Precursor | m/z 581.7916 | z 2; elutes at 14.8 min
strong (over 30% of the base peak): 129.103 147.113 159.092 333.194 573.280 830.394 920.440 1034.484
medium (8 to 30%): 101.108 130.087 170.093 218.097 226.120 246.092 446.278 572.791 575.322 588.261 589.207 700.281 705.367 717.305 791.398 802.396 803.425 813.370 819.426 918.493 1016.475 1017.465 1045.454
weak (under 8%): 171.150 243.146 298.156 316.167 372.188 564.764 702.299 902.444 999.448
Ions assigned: 129.103 (y1-H2O), 1034.484 (y8), 573.280 (p-NH3^2), 333.194 (y2), 830.394 (b7), 159.092 (imm(W)), 147.113 (y1), 920.440 (y7), 791.398 (y6), 717.305 (b6), 130.087 (y1-NH3), 1016.475 (b8), 1017.465 (y8-NH3), 813.370 (b7-NH3), 446.278 (y3), 802.396 (a7), 700.281 (b6-NH3), 101.108 (a1), 226.120 (b2-NH3), 575.322 (y4), 572.791 (p-H2O^2), 588.261 (b5), 316.167 (y2-NH3), 999.448 (b8-NH3), 243.146 (b2), 372.188 (b3)
Match: KNESEEIWK (confidence 99%)
Mods: none | Chemical formula: C51H79N13O18 | Calculated monoisotopic mass: 1161.5666 Da | Mass error: +1.8 ppm | Backbone bonds with an ion: 7 of 8 | Source protein: GMP synthase [glutamine-hydrolyzing] subunit B (guaAB, Q6LYU3) | Protein positions: 61-69 | Stretches of unproven order: S4-E5

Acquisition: Species in the dataset: Nitratidesulfovibrio vulgaris str. Hildenborough and Methanococcus maripaludis S2. Recorded for this sample: material: whole cells; medium: CCMA medium, anaerobic, 37 °C; time: stationary phase. Protease: trypsin. Which instrument and fragmentation? Orbitrap Exploris 480 and HCD.